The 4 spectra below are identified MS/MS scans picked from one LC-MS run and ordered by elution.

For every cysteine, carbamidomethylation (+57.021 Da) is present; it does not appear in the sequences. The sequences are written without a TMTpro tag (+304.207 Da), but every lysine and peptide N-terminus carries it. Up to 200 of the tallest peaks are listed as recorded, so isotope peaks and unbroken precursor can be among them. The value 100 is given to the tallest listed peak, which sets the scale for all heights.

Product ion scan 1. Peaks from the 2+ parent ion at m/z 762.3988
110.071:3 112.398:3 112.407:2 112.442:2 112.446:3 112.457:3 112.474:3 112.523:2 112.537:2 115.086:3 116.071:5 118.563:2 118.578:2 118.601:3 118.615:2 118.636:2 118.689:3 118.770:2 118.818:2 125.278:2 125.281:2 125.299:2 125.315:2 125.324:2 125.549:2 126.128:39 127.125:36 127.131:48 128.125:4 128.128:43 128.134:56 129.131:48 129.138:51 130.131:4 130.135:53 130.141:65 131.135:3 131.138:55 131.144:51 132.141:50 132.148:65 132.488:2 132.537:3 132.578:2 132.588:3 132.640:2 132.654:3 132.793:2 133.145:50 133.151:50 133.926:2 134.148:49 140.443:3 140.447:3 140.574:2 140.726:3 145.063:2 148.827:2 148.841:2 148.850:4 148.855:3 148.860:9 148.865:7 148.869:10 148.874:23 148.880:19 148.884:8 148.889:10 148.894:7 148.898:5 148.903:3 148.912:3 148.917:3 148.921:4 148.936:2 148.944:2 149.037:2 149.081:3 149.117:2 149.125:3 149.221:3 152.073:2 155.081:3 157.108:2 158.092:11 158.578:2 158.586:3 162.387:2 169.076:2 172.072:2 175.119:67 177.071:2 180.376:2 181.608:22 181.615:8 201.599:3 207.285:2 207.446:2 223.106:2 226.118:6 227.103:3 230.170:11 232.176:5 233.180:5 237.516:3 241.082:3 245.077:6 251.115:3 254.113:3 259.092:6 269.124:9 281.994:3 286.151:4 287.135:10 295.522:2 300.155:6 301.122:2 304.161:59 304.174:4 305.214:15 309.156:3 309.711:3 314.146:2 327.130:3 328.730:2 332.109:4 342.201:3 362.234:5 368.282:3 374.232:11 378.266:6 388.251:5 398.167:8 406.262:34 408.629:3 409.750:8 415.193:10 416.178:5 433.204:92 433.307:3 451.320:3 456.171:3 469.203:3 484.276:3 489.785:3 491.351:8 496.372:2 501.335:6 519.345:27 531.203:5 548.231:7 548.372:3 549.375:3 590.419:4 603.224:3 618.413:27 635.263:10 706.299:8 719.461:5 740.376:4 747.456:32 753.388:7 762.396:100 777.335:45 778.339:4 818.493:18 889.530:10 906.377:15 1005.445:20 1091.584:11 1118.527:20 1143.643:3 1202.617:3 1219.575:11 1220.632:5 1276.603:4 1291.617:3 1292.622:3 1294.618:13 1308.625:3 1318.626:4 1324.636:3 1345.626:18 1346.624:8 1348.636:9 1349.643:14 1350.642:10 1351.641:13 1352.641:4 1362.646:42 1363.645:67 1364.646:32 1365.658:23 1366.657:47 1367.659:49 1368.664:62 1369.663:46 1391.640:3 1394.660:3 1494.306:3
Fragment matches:
  175.119 y1 +R
  304.161 y2 +E
  433.204 y3 +E
  548.231 y4 +D
  635.263 y5 +S
  706.299 y6 +A
  777.335 y7 +A
  906.377 y8 +E
  1005.445 y9 +V
  1118.527 y10 +I
  406.262 b1 +T
  519.345 b2 +I
  618.413 b3 +V
  747.456 b4 +E
  818.493 b5 +A
  889.530 b6 +A
  1091.584 b8 +SD
  1220.632 b9 +E
  157.108 y1-18
  158.092 y1-17
  286.151 y2-18
  287.135 y2-17
  415.193 y3-18
  416.178 y3-17
  531.203 y4-17
  501.335 b2-18
  1202.617 b9-18
  378.266 a1
  491.351 a2
  590.419 a3
  719.461 a4
  753.388 parent-18^2+
  762.396 parent^2+
  241.082 int EE-18
  245.077 int DE
  259.092 int EE
  300.155 int VEA
  332.109 int SDE
  342.201 int IVE
  305.214 cleaved tag
  126.128 reporter ion
  127.125 reporter ion
  127.131 reporter ion
  128.125 reporter ion
  128.128 reporter ion
  128.134 reporter ion
  129.131 reporter ion
  129.138 reporter ion
  130.131 reporter ion
  130.135 reporter ion
  130.141 reporter ion
  131.135 reporter ion
  131.138 reporter ion
  131.144 reporter ion
  132.141 reporter ion
  132.148 reporter ion
  133.145 reporter ion
  133.151 reporter ion
  134.148 reporter ion
  778.339 y7 isotope
Possible identities:
1. TIVEAASDEER	99%
Mods: only the fixed ones | Calculated mass: 1522.7800 Da | Explained intensity: 62% | Bonds covered: 10 of 10

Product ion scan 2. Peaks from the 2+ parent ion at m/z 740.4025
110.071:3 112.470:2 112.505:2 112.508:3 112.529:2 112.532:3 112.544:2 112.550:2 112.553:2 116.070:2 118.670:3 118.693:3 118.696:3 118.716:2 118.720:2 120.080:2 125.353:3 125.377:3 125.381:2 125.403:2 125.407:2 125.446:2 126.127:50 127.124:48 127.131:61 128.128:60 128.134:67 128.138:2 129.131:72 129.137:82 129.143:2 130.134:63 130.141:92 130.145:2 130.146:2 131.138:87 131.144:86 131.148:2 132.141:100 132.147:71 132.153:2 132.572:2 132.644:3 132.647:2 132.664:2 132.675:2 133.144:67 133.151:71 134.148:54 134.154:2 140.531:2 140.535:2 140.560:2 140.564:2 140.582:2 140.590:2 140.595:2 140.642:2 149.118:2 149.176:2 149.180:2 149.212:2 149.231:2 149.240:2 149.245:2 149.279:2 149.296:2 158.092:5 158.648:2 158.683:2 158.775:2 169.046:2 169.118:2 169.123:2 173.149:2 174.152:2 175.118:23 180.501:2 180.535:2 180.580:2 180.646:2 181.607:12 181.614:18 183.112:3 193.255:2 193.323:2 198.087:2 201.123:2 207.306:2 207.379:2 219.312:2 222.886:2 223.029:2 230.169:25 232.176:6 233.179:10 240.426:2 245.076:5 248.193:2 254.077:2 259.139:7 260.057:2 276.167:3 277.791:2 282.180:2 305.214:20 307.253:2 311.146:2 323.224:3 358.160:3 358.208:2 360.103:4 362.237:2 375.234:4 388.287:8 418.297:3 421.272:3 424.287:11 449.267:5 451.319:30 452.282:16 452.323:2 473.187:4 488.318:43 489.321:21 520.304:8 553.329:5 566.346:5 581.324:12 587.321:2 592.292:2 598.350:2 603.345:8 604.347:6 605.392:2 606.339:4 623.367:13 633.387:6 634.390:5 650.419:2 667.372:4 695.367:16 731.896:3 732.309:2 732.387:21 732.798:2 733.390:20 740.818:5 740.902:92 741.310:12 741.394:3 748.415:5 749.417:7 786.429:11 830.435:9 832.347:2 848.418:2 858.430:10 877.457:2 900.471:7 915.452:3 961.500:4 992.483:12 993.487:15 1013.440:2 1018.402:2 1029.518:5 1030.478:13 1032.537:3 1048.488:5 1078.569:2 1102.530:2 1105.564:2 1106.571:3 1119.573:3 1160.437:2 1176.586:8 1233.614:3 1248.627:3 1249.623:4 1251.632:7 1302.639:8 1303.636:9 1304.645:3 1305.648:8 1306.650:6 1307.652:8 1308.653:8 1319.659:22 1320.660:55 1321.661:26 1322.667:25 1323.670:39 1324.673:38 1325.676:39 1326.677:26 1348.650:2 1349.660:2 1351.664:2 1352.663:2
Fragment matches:
  175.118 y1 +R
  276.167 y2 +T
  375.234 y3 +V
  488.318 y4 +I
  603.345 y5 +D
  732.387 y6 +E
  362.237 b1 +G
  449.267 b2 +S
  520.304 b3 +A
  633.387 b4 +I
  748.415 b5 +D
  877.457 b6 +E
  992.483 b7 +D
  1105.564 b8 +I
  158.092 y1-17
  259.139 y2-17
  358.208 y3-17
  421.272 a2
  605.392 a4
  358.160 int IDE
  360.103 int DED
  473.187 int IDED
  305.214 cleaved tag
  126.127 reporter ion
  127.124 reporter ion
  127.131 reporter ion
  128.128 reporter ion
  128.134 reporter ion
  128.138 reporter ion
  129.131 reporter ion
  129.137 reporter ion
  129.143 reporter ion
  130.134 reporter ion
  130.141 reporter ion
  130.145 reporter ion
  130.146 reporter ion
  131.138 reporter ion
  131.144 reporter ion
  131.148 reporter ion
  132.141 reporter ion
  132.147 reporter ion
  132.153 reporter ion
  133.144 reporter ion
  133.151 reporter ion
  134.148 reporter ion
  134.154 reporter ion
  489.321 y4 isotope
  604.347 y5 isotope
  733.390 y6 isotope
Possible identities:
1. GSAIDEDIVTR	99%
Mods: only the fixed ones | Calculated mass: 1478.7901 Da | Explained intensity: 59% | Bonds covered: 10 of 10

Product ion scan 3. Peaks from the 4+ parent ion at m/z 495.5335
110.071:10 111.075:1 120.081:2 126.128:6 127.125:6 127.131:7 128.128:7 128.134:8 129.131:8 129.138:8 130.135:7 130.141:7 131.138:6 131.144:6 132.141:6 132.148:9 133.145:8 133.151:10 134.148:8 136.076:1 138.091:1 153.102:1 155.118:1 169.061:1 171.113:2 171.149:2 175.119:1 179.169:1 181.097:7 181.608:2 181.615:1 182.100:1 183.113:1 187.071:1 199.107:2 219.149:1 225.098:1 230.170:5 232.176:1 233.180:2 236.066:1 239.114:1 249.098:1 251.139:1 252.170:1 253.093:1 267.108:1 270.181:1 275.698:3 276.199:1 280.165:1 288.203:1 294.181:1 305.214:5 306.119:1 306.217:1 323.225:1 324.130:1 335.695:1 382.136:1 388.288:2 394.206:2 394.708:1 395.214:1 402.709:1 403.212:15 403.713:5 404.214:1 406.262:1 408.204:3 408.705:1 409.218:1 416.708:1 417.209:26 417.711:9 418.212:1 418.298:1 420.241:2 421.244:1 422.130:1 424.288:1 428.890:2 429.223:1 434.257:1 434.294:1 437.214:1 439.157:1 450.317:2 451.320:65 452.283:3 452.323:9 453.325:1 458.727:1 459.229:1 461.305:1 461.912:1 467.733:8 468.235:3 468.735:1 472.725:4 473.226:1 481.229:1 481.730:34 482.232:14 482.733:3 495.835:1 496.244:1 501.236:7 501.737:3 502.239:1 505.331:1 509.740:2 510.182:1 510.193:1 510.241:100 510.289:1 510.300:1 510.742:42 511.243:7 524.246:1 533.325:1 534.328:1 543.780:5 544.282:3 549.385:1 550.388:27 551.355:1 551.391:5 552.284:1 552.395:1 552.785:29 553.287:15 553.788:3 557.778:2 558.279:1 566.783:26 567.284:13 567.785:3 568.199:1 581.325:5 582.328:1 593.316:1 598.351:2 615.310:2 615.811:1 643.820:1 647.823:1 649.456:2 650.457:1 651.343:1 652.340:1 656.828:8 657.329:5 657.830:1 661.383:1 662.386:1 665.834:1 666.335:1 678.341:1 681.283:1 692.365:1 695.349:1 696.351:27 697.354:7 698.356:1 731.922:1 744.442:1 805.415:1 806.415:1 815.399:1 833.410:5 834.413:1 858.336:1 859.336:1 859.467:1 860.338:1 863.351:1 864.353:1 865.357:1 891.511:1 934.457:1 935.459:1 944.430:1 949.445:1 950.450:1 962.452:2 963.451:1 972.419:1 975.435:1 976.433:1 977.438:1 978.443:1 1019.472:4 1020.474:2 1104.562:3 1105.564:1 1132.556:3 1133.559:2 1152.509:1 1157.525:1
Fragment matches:
  451.320 y1 +K
  550.388 y2 +V
  275.698 y2^2+
  649.456 y3 +V
  452.283 b1 +F
  581.325 b2 +E
  696.351 b3 +D
  833.410 b4 +H
  417.209 b4^2+
  962.452 b5 +E
  481.730 b5^2+
  1019.472 b6 +G
  510.241 b6^2+
  1132.556 b7 +L
  566.783 b7^2+
  615.310 b8^2+ +P
  665.834 b9^2+ +T
  434.294 y1-17
  678.341 b3-18
  815.399 b4-18
  408.204 b4-18^2+
  472.725 b5-18^2+
  501.236 b6-18^2+
  557.778 b7-18^2+
  656.828 b9-18^2+
  805.415 a4
  934.457 a5
  1104.562 a7
  169.061 int EG-18
  171.113 int GL
  181.097 int PT-18
  187.071 int EG
  199.107 int PT
  225.098 int DH-28
  239.114 int HE-28
  249.098 int HE-18
  253.093 int DH
  267.108 int HE
  306.119 int HEG-18
  324.130 int HEG
  382.136 int EDH
  437.214 int HEGL
  439.157 int DHEG
  110.071 Imm-H
  120.081 Imm-F
  305.214 cleaved tag
  126.128 reporter ion
  127.125 reporter ion
  127.131 reporter ion
  128.128 reporter ion
  128.134 reporter ion
  129.131 reporter ion
  129.138 reporter ion
  130.135 reporter ion
  130.141 reporter ion
  131.138 reporter ion
  131.144 reporter ion
  132.141 reporter ion
  132.148 reporter ion
  133.145 reporter ion
  133.151 reporter ion
  134.148 reporter ion
  111.075 Imm-H isotope
  182.100 int PT-18 isotope
  276.199 y2^2+ isotope
  306.217 cleaved tag isotope
  408.705 b4-18^2+ isotope
  417.711 b4^2+ isotope
  418.212 b4^2+ 2nd isotope
  452.323 y1 isotope
  453.325 y1 2nd isotope
  473.226 b5-18^2+ isotope
  482.232 b5^2+ isotope
  482.733 b5^2+ 2nd isotope
  501.737 b6-18^2+ isotope
  502.239 b6-18^2+ 2nd isotope
  510.742 b6^2+ isotope
  511.243 b6^2+ 2nd isotope
  551.391 y2 isotope
  552.395 y2 2nd isotope
  558.279 b7-18^2+ isotope
  567.284 b7^2+ isotope
  567.785 b7^2+ 2nd isotope
  582.328 b2 isotope
  615.811 b8^2+ isotope
  650.457 y3 isotope
  657.329 b9-18^2+ isotope
  657.830 b9-18^2+ 2nd isotope
  666.335 b9^2+ isotope
  697.354 b3 isotope
  698.356 b3 2nd isotope
  806.415 a4 isotope
  834.413 b4 isotope
  935.459 a5 isotope
  963.451 b5 isotope
  1020.474 b6 isotope
  1105.564 a7 isotope
  1133.559 b7 isotope
Possible identities:
1. FEDHEGLPTVVK	99%
Mods: only the fixed ones | Calculated mass: 1978.1021 Da | Explained intensity: 80% | Bonds covered: 11 of 11

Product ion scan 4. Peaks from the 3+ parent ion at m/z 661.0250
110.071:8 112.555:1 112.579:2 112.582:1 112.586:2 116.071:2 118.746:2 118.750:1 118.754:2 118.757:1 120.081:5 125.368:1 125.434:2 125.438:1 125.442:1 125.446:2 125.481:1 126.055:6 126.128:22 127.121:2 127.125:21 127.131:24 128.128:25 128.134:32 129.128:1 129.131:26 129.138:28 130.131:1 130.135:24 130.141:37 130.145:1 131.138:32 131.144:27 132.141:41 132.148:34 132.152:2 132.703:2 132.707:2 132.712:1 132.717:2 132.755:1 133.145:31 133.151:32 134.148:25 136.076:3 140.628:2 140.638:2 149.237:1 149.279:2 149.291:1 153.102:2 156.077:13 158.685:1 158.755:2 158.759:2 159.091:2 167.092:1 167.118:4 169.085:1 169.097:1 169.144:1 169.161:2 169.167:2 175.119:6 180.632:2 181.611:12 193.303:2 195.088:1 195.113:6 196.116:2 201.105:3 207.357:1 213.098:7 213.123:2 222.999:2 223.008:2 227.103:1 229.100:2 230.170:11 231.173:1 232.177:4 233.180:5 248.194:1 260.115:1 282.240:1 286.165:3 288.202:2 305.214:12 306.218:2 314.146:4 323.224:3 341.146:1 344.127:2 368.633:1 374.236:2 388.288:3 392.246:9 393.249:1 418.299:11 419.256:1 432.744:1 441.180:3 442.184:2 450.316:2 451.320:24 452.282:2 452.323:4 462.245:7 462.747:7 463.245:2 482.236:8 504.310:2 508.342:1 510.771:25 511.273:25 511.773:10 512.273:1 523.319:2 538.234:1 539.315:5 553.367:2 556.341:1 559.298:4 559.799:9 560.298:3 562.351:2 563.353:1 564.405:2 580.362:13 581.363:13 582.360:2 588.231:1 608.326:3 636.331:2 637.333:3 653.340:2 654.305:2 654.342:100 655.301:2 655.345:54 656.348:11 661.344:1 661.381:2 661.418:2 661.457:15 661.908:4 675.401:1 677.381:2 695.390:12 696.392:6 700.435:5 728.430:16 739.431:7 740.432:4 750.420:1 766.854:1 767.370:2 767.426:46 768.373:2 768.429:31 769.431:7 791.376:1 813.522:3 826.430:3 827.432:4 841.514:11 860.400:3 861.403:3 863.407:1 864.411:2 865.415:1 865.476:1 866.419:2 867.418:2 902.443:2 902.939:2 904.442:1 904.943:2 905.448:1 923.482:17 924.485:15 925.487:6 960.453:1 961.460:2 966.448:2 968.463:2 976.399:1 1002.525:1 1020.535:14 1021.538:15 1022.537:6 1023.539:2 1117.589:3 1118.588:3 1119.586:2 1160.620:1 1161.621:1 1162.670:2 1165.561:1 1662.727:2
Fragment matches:
  451.320 y1 +K
  580.362 y2 +E
  695.390 y3 +D
  826.430 y4 +M
  923.482 y5 +P
  462.245 y5^2+
  1020.535 y6 +P
  510.771 y6^2+
  1117.589 y7 +P
  559.298 y7^2+
  392.246 b1 +S
  539.315 b2 +F
  654.342 b3 +D
  767.426 b4 +I
  562.351 y2-18
  677.381 y3-18
  1002.525 y6-18
  636.331 b3-18
  739.431 a4
  167.118 int PP-28
  195.113 int PP
  201.105 int PM-28
  229.100 int PM
  344.127 int PMD
  441.180 int PPMD
  538.234 int PPPMD
  120.081 Imm-F
  305.214 cleaved tag
  126.128 reporter ion
  127.121 reporter ion
  127.125 reporter ion
  127.131 reporter ion
  128.128 reporter ion
  128.134 reporter ion
  129.128 reporter ion
  129.131 reporter ion
  129.138 reporter ion
  130.131 reporter ion
  130.135 reporter ion
  130.141 reporter ion
  130.145 reporter ion
  131.138 reporter ion
  131.144 reporter ion
  132.141 reporter ion
  132.148 reporter ion
  132.152 reporter ion
  133.145 reporter ion
  133.151 reporter ion
  134.148 reporter ion
  196.116 int PP isotope
  306.218 cleaved tag isotope
  393.249 b1 isotope
  452.323 y1 isotope
  462.747 y5^2+ isotope
  463.245 y5^2+ 2nd isotope
  511.273 y6^2+ isotope
  511.773 y6^2+ 2nd isotope
  512.273 y6^2+ 3rd isotope
  655.345 b3 isotope
  656.348 b3 2nd isotope
  696.392 y3 isotope
  740.432 a4 isotope
  768.429 b4 isotope
  769.431 b4 2nd isotope
  924.485 y5 isotope
  925.487 y5 2nd isotope
  1021.538 y6 isotope
  1022.537 y6 2nd isotope
  1023.539 y6 3rd isotope
  1118.588 y7 isotope
  1119.586 y7 2nd isotope
Possible identities:
1. SFDIPPPPMDEK	99%
Mods: only the fixed ones | Calculated mass: 1980.0523 Da | Explained intensity: 74% | Bonds covered: 11 of 11

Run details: This sample is of Homo sapiens origin. Urea lysis, reduction and alkylation, chloroform-methanol precipitation, LysC/trypsin digestion, TMT labelling, basic pH reversed-phase fractionation (96 concatenated to 24, 12 analysed), LC-MS/MS on Orbitrap Eclipse. Conditions of this sample: material: Merkel cell carcinoma cells. Cleavage enzyme: trypsin. Run on Orbitrap Eclipse, fragmented with HCD.